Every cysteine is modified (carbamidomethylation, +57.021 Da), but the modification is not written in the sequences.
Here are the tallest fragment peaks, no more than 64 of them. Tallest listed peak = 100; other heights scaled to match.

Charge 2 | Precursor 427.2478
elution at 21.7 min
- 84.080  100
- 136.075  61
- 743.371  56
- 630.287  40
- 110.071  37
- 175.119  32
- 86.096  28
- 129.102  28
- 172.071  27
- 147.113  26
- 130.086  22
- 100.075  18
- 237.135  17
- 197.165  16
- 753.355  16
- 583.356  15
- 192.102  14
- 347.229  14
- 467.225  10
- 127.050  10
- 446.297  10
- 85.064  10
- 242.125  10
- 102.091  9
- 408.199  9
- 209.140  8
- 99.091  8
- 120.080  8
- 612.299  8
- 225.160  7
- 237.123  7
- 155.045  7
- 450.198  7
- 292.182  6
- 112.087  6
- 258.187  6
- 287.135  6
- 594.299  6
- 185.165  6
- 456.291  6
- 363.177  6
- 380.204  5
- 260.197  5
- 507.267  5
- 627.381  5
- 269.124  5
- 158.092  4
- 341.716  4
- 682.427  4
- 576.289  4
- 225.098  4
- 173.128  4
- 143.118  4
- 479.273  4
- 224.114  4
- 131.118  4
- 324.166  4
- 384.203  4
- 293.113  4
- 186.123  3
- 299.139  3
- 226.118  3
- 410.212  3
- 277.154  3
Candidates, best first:
- GNVHVSLK 0.99
Mods: none; Backbone bonds with an ion: 6 of 7; Order taken from the database: G1-N2
Ion assignments:
m/z 84.080: Imm-K-NH3
m/z 110.071: Imm-H
m/z 86.096: Imm-L/I
m/z 129.102: y1-H2O
m/z 172.071: b2
m/z 147.113: y1
m/z 130.086: y1-NH3
m/z 583.356: y5
m/z 347.229: y3
m/z 446.297: y4
m/z 408.199: b4
m/z 155.045: b2-NH3
m/z 292.182: y5^2
m/z 594.299: b6
m/z 380.204: a4
m/z 260.197: y2
m/z 507.267: b5
m/z 341.716: y6^2
m/z 682.427: y6
m/z 576.289: b6-H2O
m/z 479.273: a5
m/z 324.166: int HVS

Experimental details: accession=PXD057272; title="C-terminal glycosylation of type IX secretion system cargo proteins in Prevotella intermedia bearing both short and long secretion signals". Source organism: Prevotella intermedia ATCC 25611 = DSM 20706. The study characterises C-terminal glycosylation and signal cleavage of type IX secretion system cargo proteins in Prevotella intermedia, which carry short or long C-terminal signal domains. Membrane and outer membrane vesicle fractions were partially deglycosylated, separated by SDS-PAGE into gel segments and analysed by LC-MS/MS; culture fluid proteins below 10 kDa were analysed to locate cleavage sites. Sample details: strain: ATCC 25611; medium: brain-heart infusion and tryptic soy broth with hemin, vitamin K and cysteine; time: 24 h growth. The protein sample was treated with trypsin for digestion. Mass spectrometer: Orbitrap Fusion Lumos.